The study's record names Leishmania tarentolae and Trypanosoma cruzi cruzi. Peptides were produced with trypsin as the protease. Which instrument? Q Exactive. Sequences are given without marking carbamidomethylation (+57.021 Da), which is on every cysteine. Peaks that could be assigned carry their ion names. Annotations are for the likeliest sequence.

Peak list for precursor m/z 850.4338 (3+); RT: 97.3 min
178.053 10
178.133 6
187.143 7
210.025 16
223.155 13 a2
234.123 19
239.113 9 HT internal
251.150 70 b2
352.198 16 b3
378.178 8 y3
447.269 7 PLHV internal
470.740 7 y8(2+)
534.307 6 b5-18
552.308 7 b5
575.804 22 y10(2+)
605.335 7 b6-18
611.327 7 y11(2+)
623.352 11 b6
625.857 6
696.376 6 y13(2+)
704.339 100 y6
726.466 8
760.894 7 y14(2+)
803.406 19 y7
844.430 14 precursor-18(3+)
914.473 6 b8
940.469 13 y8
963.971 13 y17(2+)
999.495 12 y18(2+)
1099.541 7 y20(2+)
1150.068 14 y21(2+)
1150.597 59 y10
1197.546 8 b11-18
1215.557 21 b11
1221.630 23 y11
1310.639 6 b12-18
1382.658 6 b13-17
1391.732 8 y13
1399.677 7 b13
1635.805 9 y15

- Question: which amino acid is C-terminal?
  K (lysine).

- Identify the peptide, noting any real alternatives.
  #1 LHTSLAYQDEGIAPLHVPTQCAK (99%)

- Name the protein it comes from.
  Enoyl-CoA hydratase/isomerase domain-containing protein (C3747_85g224, A0A2V2WJM7, Trypanosoma cruzi), residues 910 to 932 (other genes whose proteins hold it: 3).

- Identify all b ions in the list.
  b2, b3, b5, b6, b8, b11 and b13.

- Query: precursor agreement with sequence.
  We calculate m/z 850.4321, so the error is +2.0 ppm.